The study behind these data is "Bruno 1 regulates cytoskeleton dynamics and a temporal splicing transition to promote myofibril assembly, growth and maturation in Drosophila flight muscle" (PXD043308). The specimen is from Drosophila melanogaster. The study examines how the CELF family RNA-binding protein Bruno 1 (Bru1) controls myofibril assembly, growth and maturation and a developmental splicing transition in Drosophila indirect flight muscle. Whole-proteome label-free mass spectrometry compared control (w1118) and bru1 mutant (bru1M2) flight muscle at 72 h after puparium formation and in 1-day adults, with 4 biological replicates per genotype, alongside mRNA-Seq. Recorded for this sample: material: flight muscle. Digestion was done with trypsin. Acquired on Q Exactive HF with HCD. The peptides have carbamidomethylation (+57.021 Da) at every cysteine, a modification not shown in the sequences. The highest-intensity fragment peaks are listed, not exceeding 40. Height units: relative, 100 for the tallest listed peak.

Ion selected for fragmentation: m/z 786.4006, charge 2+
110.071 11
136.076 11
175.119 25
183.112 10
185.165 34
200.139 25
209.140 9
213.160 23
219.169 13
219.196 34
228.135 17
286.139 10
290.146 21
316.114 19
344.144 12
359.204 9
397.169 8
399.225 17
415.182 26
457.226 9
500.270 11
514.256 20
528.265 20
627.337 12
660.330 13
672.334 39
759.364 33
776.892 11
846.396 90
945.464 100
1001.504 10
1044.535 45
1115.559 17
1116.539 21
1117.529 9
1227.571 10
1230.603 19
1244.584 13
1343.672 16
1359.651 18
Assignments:
175.119  y1 +R
359.204  y3 +SP
672.334  y6 +PSE
759.364  y7 +S
846.396  y8 +S
945.464  y9 +V
1044.535  y10 +V
1115.559  y11 +A
1230.603  y12 +D
1359.651  y13 +E
213.160  b2 +IV
457.226  b4 +ED
528.265  b5 +A
627.337  b6 +V
514.256  y10-NH3++
185.165  a2
500.270  a5
286.139  int. DAV
316.114  int. EDA
344.144  int. VED
415.182  int. VEDA
Top hit: IVEDAVVSSPSESPR 0.99
Monoisotopic mass: 1570.7839 Da
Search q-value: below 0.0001
Protein: Muscle-specific protein 300 kDa (Msp300, M9MRD1)
Position in protein: 9471-9485
Taxon: Drosophila melanogaster
Residues whose order the peaks leave open: I1-V2, P10-E12, S13-P14